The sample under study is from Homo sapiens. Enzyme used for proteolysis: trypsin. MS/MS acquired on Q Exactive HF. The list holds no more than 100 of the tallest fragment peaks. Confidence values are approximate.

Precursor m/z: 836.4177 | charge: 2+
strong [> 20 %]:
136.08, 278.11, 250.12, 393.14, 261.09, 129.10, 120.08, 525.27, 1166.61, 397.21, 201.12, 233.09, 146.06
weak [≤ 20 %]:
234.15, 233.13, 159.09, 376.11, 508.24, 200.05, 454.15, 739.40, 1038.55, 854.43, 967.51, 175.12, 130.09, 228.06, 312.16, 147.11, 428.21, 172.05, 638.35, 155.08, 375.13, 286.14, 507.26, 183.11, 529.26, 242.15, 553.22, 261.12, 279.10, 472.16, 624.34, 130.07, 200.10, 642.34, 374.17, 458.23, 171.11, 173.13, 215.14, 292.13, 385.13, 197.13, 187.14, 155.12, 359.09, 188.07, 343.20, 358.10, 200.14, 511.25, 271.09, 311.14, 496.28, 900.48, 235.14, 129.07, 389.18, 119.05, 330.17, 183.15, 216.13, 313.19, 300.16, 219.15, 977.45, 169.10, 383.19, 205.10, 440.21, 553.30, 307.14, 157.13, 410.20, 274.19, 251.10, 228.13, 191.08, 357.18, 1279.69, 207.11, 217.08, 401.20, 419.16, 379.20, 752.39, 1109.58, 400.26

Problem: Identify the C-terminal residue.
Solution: K, lysine.

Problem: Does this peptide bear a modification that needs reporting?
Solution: Nope.

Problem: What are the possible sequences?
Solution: NYDIGAALDTIQYSK
How sure: confident

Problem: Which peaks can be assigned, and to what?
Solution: immonium Y (136.08), b2 (278.11), a2 (250.12), b3 (393.14), b2-NH3 (261.09), y1-H2O (129.10), y4 (525.27), y11 (1166.61), y3 (397.21), int. YS-H2O (233.09), y2 (234.15), b3-NH3 (376.11), y4-NH3 (508.24), y6 (739.40), y9 (1038.55), y7 (854.43), y8 (967.51), y1-NH3 (130.09), int. LDT-H2O (312.16), y1 (147.11), y5 (638.35), b3-H2O (375.13), int. DIG (286.14), y4-H2O (507.26), int. IQ (242.15), int. YD (279.10), int. GAA (200.10), int. DTIQ (458.23), int. IG (171.11), int. TI (215.14), int. QY (292.13), int. TI-H2O (197.13), int. TI-CO (187.14), int. TIQ (343.20), int. GA (129.07), int. LDT (330.17), y2-H2O (216.13), int. IGAA (313.19), int. ALD (300.16), int. YS (251.10), int. DIGA (357.18), y12 (1279.69), int. DT (217.08), int. ALDT (401.20), y3-H2O (379.20), y10 (1109.58)

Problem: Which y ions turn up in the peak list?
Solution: y1, y2, y3, y4, y5, y6, y7, y8, y9, y10, y11 and y12.

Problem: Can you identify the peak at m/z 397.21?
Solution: The peak at m/z 397.21 comes from y3, that is, the last 3 residues (YSK), charge 1+.